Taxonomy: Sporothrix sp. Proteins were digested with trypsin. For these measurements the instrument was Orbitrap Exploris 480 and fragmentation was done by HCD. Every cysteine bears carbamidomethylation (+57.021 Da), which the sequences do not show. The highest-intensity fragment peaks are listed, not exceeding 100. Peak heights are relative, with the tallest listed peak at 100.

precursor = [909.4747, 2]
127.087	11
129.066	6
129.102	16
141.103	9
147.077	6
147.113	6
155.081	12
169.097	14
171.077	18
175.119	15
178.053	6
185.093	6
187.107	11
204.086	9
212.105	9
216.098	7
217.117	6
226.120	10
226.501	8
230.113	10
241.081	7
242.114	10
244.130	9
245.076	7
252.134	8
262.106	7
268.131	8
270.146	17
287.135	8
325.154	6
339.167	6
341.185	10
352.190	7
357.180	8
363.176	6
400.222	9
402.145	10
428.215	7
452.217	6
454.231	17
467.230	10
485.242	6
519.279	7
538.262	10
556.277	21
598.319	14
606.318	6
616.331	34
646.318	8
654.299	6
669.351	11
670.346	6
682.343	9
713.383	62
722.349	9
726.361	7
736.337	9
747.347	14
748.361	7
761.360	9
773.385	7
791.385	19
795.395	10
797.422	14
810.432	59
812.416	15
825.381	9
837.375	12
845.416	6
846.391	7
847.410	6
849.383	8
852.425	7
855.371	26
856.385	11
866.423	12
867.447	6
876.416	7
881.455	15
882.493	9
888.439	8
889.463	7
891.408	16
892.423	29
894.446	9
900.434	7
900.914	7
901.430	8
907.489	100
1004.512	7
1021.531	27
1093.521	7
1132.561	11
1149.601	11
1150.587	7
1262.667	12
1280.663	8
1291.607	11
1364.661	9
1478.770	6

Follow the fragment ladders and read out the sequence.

The precursor ion (m/z 909.4747, charge 2+) has a neutral mass of 1816.935 Da.

Take water plus a proton (19.018) as the start and read the y series from the C-terminus:
y1 147.113: +128.095 = K
y? 519.279: +372.166 = a gap consistent with W + W
y? 616.331: +97.052 = P
y? 713.383: +97.052 = P
y? 810.432: +97.049 = P
y? 907.489: +97.057 = P
y? 1021.531: +114.042 = N
y? 1149.601: +128.070 = Q
y? 1262.667: +113.066 = L/I
MH+ minus the last y ion: 555.28 = a gap, left open

b series, read from the N-terminus, starting from a proton (1.007):
b2 169.097: +168.090 = tentatively A + P, order unknown
b3 270.146: +101.049 = T
b4 341.185: +71.039 = A
b5 428.215: +87.030 = S
b6 556.277: +128.062 = Q
b7 669.351: +113.074 = L/I
b8 797.422: +128.071 = Q

Putting the steps together: <gap 168.090>TASQLQNPPPP<gap 372.166>K. This is not a full sequence. Leu and Ile weigh the same, so both are written L.

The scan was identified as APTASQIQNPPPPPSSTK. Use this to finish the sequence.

- AP: calculated 168.090, observed 168.090
- PSST: calculated 372.164, observed 372.166
Peptide mass: 1816.932 Da (calculated).

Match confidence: 99%
Fragment annotation:
m/z 907.489: y9
m/z 713.383: y7
m/z 810.432: y8
m/z 616.331: y6
m/z 1021.531: y10
m/z 556.277: b6
m/z 270.146: b3
m/z 129.102: y1-H2O
m/z 797.422: b8
m/z 169.097: b2
m/z 598.319: y6-H2O
m/z 1262.667: y12
m/z 669.351: b7
m/z 1132.561: y11-NH3
m/z 1149.601: y11
m/z 341.185: b4
m/z 538.262: b6-H2O
m/z 141.103: a2
m/z 400.222: a5
m/z 894.446: b9-NH3
m/z 212.105: internal NP
m/z 252.134: b3-H2O
m/z 287.135: internal ASQ
m/z 357.180: internal PTAS
m/z 216.098: internal SQ
m/z 1004.512: y10-NH3
m/z 519.279: y5
m/z 428.215: b5
m/z 185.093: internal PS
m/z 147.113: y1